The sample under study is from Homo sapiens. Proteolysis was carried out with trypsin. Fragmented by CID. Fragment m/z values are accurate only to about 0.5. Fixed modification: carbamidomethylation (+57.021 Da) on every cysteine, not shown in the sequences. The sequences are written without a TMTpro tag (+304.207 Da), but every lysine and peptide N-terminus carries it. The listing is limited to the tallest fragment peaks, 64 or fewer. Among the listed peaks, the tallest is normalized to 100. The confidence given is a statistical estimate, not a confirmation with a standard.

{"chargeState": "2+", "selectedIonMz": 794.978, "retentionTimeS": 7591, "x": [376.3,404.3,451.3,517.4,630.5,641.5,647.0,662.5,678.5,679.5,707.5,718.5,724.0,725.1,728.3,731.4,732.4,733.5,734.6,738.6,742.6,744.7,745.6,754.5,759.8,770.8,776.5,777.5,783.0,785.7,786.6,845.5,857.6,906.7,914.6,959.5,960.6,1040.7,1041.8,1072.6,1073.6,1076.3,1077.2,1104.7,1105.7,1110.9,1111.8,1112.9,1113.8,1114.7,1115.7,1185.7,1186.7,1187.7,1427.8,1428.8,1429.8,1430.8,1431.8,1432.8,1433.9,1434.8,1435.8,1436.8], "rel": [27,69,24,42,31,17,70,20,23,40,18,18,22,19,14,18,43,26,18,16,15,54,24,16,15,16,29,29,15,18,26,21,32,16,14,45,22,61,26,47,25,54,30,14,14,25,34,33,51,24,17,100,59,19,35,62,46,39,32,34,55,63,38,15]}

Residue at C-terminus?
Arginine (R)

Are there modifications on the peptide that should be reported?
No, nothing to report.

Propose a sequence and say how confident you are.
VLLNIGQQMLR 99%

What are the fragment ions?
m/z 732.4: y6
m/z 845.5: y7 +I
m/z 959.5: y8 +N
m/z 1072.6: y9 +L
m/z 1185.7: y10 +L
m/z 404.3: b1 +V
m/z 517.4: b2 +L
m/z 630.5: b3 +L
m/z 857.6: b5 +NI
m/z 914.6: b6 +G
m/z 376.3: a1
m/z 733.5: y6 13C
m/z 960.6: y8 13C
m/z 1073.6: y9 13C
m/z 1186.7: y10 13C

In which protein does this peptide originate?
High affinity cationic amino acid transporter 1 (SLC7A1, P30825), residues 5 to 15.

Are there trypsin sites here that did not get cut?
There are none.

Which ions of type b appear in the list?
b1, b2, b3, b5 and b6.